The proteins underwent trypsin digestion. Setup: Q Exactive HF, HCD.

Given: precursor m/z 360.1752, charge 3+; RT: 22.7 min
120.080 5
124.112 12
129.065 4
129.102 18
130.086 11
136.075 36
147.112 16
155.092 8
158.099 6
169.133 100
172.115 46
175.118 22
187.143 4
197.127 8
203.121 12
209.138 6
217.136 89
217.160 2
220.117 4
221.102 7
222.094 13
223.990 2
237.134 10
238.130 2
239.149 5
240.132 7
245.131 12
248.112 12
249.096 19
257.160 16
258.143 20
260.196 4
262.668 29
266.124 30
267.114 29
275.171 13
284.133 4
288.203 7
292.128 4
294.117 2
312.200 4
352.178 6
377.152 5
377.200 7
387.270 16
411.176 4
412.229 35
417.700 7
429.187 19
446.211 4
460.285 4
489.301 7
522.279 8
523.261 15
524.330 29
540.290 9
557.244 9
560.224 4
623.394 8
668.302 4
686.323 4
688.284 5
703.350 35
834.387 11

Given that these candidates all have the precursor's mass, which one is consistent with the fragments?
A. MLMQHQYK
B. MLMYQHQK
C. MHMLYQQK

Answer: B, MLMYQHQK. Matched b and y ions: 6 for A, 9 for B and 2 for C.

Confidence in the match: 0.99
Annotated peaks:
mz,ion
217.14,a2
136.08,Imm-Y
703.35,y5
412.23,y3
258.14,y2-NH3
429.19,internal YQH
129.10,y1-H2O
147.11,y1
257.16,y2-H2O
523.26,y4-NH3
275.17,y2
245.13,b2
130.09,y1-NH3
834.39,y6
540.29,y4
557.24,internal YQHQ
522.28,y4-H2O
417.70,y6++
352.18,y5++
686.32,y5-NH3
560.22,internal MYQH